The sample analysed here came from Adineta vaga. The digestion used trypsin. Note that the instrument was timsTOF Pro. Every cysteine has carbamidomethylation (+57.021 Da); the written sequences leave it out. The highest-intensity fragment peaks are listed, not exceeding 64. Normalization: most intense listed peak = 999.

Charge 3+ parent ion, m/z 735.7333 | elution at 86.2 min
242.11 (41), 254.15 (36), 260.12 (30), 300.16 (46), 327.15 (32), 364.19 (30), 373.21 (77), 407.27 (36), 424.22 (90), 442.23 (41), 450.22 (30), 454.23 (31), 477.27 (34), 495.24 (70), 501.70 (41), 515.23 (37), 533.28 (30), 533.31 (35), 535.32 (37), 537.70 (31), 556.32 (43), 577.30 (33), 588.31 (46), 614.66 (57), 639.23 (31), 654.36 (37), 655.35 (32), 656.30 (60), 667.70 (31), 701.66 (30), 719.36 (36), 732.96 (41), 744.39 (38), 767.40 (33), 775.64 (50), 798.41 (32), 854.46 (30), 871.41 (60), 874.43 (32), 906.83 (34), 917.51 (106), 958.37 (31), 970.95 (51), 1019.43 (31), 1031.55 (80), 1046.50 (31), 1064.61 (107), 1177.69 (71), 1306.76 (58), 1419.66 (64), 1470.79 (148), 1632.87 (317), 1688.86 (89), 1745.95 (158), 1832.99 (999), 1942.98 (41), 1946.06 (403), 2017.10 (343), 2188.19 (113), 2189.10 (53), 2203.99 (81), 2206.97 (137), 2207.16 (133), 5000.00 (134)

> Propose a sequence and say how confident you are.
STAISLYYELPAKDFVFIK
Reliability: confident
Could also be: none in contention

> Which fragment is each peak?
407.27 -> y3 | 1064.61 -> y9 | 1177.69 -> y10 | 1306.76 -> y11 | 1632.87 -> y13 | 1745.95 -> y14 | 1832.99 -> y15 | 1946.06 -> y16 | 2017.10 -> y17 | 260.12 -> b3 | 373.21 -> b4 | 242.11 -> b3-H2O | 442.23 -> b5-H2O | 477.27 -> int(ISLY)

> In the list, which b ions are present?
b3 and b4.

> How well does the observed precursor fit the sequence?
With a calculated m/z of 735.7329, the error comes to +0.5 ppm.

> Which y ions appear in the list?
y3, y9, y10, y11, y13, y14, y15, y16 and y17.

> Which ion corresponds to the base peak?
You are looking at y15 at m/z 1832.99, which corresponds to the last 15 residues (SLYYELPAKDFVFIK), charge 1+.